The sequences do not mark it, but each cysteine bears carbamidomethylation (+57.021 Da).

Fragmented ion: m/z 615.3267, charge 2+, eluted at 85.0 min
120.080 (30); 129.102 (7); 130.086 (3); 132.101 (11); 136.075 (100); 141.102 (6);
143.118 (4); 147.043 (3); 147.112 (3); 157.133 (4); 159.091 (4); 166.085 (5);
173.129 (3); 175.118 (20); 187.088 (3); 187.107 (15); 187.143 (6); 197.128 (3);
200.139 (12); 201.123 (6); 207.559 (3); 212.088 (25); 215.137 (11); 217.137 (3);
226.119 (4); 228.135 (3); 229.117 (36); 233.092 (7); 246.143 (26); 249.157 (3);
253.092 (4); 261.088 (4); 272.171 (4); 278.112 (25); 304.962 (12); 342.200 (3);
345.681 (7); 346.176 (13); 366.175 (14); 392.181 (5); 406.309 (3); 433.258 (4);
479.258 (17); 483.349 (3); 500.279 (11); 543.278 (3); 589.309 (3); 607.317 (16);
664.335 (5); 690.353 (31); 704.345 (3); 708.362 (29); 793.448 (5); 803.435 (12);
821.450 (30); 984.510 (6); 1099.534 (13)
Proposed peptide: HN[Deamidated]LLQTLYNI, probable
Modifications: deamidation on N2; Elemental formula: C56H88N14O17; Calculated mass: 1228.6452 Da; Matched intensity: 64%; Backbone bonds with an ion: 8 of 9; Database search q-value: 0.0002; Protein's organism: Mus musculus; Stretches of unproven order: H1-N2
Labelled peaks: 136.075 is Imm-Y, 229.117 is y2-NH3, 690.353 is b6-H2O, 821.450 is b7, 708.362 is b6, 246.143 is y2, 278.112 is int YN, 479.258 is b4, 607.317 is b5, 366.175 is b3, 346.176 is b6-NH3²⁺, 803.435 is b7-H2O, 132.101 is y1, 215.137 is int TL, 345.681 is b6-H2O²⁺, 187.143 is int TL-CO, 984.510 is b8, 793.448 is a7, 392.181 is y3-NH3, 253.092 is b2, 589.309 is b5-H2O, 228.135 is y2-H2O, 342.200 is int N[Deamidated]LL, 197.128 is int TL-H2O

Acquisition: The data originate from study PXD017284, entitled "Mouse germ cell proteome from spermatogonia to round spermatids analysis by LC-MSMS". The sample is from Mus musculus. Experimental condition: material: male germ cells; fraction: fraction 3. The digest was prepared with trypsin. Instrument: Q Exactive HF (fragmentation by HCD).